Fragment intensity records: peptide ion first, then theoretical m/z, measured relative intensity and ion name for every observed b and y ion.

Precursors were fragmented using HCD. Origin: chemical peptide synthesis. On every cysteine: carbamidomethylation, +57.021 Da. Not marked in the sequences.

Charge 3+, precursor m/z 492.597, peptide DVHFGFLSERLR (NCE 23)
562.814=100% y9(2+),631.344=60% y10(2+),489.280=50% y8(2+),352.162=26% b3,352.164=26% b6(2+),499.230=7% b4,215.103=6% b2,222.656=3% y3(2+),175.119=2% y1,651.336=2% b11(2+),
703.320=2% b6,460.769=2% y7(2+),387.235=1% y6(2+),594.793=1% b10(2+)

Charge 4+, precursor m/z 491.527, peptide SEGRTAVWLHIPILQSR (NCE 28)
713.430=100% y6,569.294=52% b10(2+),503.294=47% y4,390.210=46% y3,625.836=44% b11(2+),357.219=33% y6(2+),730.904=26% b13(2+),1000.521=23% b9,583.009=17% y15(3+),602.289=15% b6,
674.362=15% b12(2+),262.151=13% y2,217.082=10% b2,701.358=9% b7,631.872=8% y10(2+),616.378=8% y5,826.515=8% y7,887.437=6% b8,482.290=5% y8(2+),379.865=5% b10(3+),
252.150=5% y4(2+),175.119=4% y1,500.764=3% b9(2+),417.560=3% b11(3+),444.222=3% b8(2+),963.573=3% y8,301.648=3% b6(2+),413.761=2% y7(2+),681.406=2% y11(2+),538.832=2% y9(2+),
1250.664=2% b11,787.446=2% b14(2+),1137.580=2% b10,531.252=2% b5,351.182=1% b7(2+),195.608=1% y3(2+),266.130=1% b5(2+),449.910=1% b12(3+)

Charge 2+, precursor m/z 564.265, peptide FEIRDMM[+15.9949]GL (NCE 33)
792.371=100% b6,851.411=97% y7,189.123=63% y2,939.406=63% b7,277.118=56% b2,132.102=56% y1,661.330=47% b5,996.428=40% b8,980.454=37% y8,738.327=34% y6,
546.303=14% b4,336.159=14% y3,396.689=11% b6(2+)

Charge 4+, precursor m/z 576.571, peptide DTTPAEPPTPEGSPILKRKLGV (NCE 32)
697.430=100% y13(2+),465.289=68% y13(3+),563.673=52% y16(3+),845.007=32% y16(2+),584.382=25% y11(2+),648.904=18% y12(2+),217.082=12% b2,512.355=11% y9(2+),796.480=11% y15(2+),747.954=8% y14(2+),
615.262=7% b6,1023.704=6% y9,662.718=6% y19(3+),700.483=4% y6,813.567=4% y7,572.388=4% y5,555.872=3% y10(2+),531.323=3% y15(3+),712.315=3% b7,318.130=2% b3,
1167.757=2% y11,486.219=2% b5,945.046=2% y18(2+),175.108=2% y2,696.400=1% y20(3+),416.287=1% y4,909.528=1% y17(2+),407.287=1% y7(2+),910.415=1% b9,498.972=1% y14(3+),
118.086=1% y1,1296.800=1% y12,926.651=1% y8,1393.853=1% y13,432.938=1% y12(3+),350.745=1% y6(2+),1110.736=1% y10,463.829=1% y8(2+),288.192=1% y3

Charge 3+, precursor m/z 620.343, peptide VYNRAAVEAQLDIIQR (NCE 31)
644.373=100% y5,757.457=78% y6,903.468=52% b8,774.426=43% b7,529.346=39% y4,675.357=38% b6,416.262=31% y3,974.505=30% b9,1102.564=29% b10,885.515=28% y7,
452.238=15% b8(2+),956.552=14% y8,175.119=13% y1,303.178=12% y2,798.944=10% y14(2+),487.756=10% b9(2+),880.476=8% y15(2+),1085.595=7% y9,608.328=5% b11(2+),604.320=4% b5,
338.182=4% b6(2+),551.786=4% b10(2+),1330.675=4% b12,263.139=3% b2,387.716=3% b7(2+),533.283=3% b4,379.232=1% y6(2+)

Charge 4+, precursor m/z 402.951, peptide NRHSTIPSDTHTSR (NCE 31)
450.712=100% y8(2+),803.364=46% y7,301.156=45% y5(2+),596.290=44% b5,363.199=35% y3,408.210=29% b3,716.332=23% y6,601.305=22% y5,298.649=22% b5(2+),175.119=20% y1,
262.151=18% y2,709.374=16% b6,204.609=15% b3(2+),500.258=15% y4,250.632=15% y4(2+),300.811=13% y8(3+),248.125=11% b4(2+)

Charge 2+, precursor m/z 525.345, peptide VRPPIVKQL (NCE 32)
790.530=100% b7,662.435=69% b6,459.798=43% b8(2+),563.366=31% b5,256.177=21% b2,794.513=19% y7,260.160=17% y2,388.255=12% y3,132.102=4% y1,487.324=3% y4,
397.760=2% y7(2+),395.769=1% b7(2+),475.811=1% y8(2+),918.588=1% b8,697.461=1% y6,282.187=1% b5(2+),225.645=1% b4(2+)

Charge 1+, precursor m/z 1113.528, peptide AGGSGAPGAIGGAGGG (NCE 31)
713.358=100% y10,626.289=17% b9,739.373=13% b10,488.246=10% y7,401.178=9% b6,375.162=7% y6,555.252=5% b8,924.453=4% b13,796.395=4% b11,498.231=3% b7,
559.283=3% y8,853.416=3% b12,784.395=3% y11,330.141=2% b5,981.475=2% b14,318.141=2% y5,616.305=2% y9,841.416=2% y12

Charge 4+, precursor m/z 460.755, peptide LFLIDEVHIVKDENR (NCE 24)
677.341=100% y11(2+),527.286=63% y13(3+),733.884=38% y12(2+),261.160=37% b2,489.591=28% y12(3+),576.309=17% y14(3+),619.828=10% y10(2+),451.897=9% y11(3+),505.773=7% y8(2+),555.307=6% y9(2+),
374.244=3% b3,790.426=3% y13(2+),289.162=2% y2,437.243=2% y7(2+),370.540=2% y9(3+),760.395=2% y6,533.231=2% y4,661.326=2% y5,418.204=2% y3,337.517=1% y8(3+),
413.554=1% y10(3+),873.479=1% y7,331.167=1% y5(2+),380.701=1% y6(2+),484.266=1% b8(2+),1010.538=1% y8,175.119=1% y1,267.119=1% y4(2+),487.328=1% b4,731.397=1% b6,
602.355=1% b5

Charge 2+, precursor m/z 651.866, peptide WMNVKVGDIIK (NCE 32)
147.113=100% y1,985.604=61% y9,772.493=58% y7,432.170=56% b3,644.398=52% y6,558.826=47% y10(2+),318.127=45% b2,493.306=43% y9(2+),260.197=39% y2,545.329=36% y5,
373.281=28% y3,871.561=22% y8,1043.534=20% b9,531.238=19% b4,930.450=18% b8,1116.645=16% y10,758.402=10% b6,1156.618=8% b10,465.729=6% b8(2+),488.308=5% y4,
659.333=4% b5,386.750=3% y7(2+),522.271=2% b9(2+),436.284=2% y8(2+),815.423=2% b7

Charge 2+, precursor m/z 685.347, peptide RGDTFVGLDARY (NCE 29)
409.219=100% y3,961.474=59% b9,329.157=19% b3,676.341=13% b6,594.810=12% b11(2+),1041.536=9% y9,733.363=3% b7,846.447=3% b8,694.352=3% y6,577.273=2% b5,
182.081=2% y1,1032.511=2% b10,1213.585=2% y11,430.204=2% b4,940.489=2% y8,793.420=1% y7,338.182=1% y2,524.246=1% y4,214.130=1% b2,1156.563=1% y10,
637.330=1% y5,423.727=1% b8(2+),516.759=1% b10(2+),481.241=1% b9(2+),367.185=1% b7(2+)

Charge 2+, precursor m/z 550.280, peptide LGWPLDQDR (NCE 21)
743.368=100% y6,465.227=34% y7(2+),357.192=32% b3,372.188=30% y6(2+),986.469=5% y8,646.315=5% y5,533.231=4% y4,493.738=2% y8(2+),454.245=2% b4,418.204=2% y3,
929.448=2% y7,171.113=2% b2,175.119=1% y1,567.329=1% b5,682.356=1% b6,290.146=1% y2,925.441=1% b8

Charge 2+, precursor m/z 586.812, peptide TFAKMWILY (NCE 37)
182.081=100% y1,295.165=58% y2,765.375=57% b6,249.123=41% b2,878.459=41% b7,579.296=32% b5,320.160=20% b3,448.255=14% b4,924.501=7% y7,383.191=4% b6(2+),
991.543=3% b8

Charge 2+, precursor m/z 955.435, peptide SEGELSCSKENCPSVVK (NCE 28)
847.398=100% y15(2+),246.181=58% y2,754.366=55% y13(2+),529.334=51% y5,697.824=50% y12(2+),1394.640=49% y12,932.451=37% y8,403.146=36% b4,1147.578=32% y10,1307.608=28% y11,
803.408=26% y7,147.113=21% y1,882.382=21% b16(2+),516.230=21% b5,832.848=21% b15(2+),1060.546=20% y9,689.365=19% y6,217.082=17% b2,1221.505=15% b11,1107.462=15% b10,
345.250=14% y3,783.314=13% b14(2+),603.262=12% b6,654.308=11% y11(2+),274.103=11% b3,978.420=10% b9,1507.724=9% y13,1664.689=6% b15,763.293=5% b7,850.325=4% b8,
911.919=4% y16(2+),691.272=4% b12(2+),432.282=3% y4